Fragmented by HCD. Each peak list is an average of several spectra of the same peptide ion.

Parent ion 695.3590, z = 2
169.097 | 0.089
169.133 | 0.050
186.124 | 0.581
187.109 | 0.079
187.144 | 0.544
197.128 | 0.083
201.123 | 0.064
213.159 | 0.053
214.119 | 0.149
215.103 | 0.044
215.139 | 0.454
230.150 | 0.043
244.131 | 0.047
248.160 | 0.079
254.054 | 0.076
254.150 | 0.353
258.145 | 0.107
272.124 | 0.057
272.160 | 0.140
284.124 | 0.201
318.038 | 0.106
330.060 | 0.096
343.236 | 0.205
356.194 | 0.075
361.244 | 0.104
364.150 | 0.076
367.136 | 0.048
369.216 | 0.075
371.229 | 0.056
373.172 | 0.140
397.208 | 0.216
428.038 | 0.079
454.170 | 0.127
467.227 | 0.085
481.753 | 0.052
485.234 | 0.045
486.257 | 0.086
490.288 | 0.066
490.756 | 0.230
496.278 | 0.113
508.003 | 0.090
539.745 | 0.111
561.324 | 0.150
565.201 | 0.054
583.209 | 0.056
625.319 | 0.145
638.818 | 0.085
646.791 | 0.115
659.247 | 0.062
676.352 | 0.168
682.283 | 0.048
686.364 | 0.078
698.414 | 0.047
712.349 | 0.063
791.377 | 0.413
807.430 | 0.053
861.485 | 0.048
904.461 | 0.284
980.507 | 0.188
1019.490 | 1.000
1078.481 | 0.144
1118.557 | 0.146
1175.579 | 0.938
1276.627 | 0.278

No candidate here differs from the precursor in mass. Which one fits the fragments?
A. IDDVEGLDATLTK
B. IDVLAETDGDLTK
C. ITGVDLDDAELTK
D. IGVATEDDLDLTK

Candidate C.

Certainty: 0.99
Identified fragments:
| m/z | ion |
|---|---|
| 248.160 | y2 |
| 361.244 | y3 |
| 490.288 | y4 |
| 561.324 | y5 |
| 676.352 | y6 |
| 791.377 | y7 |
| 904.461 | y8 |
| 1019.490 | y9 |
| 1118.557 | y10 |
| 1175.579 | y11 |
| 1276.627 | y12 |
| 638.818 | y12^2 |
| 215.139 | b2 |
| 272.160 | b3 |
| 371.229 | b4 |
| 486.257 | b5 |
| 230.150 | y2-H2O |
| 343.236 | y3-H2O |
| 197.128 | b2-H2O |
| 254.150 | b3-H2O |
| 187.144 | a2 |
| 187.109 | internal VD-CO |
| 215.103 | internal VD |
| 258.145 | internal TGV |
| 272.124 | internal GVD |
| 373.172 | internal TGVD |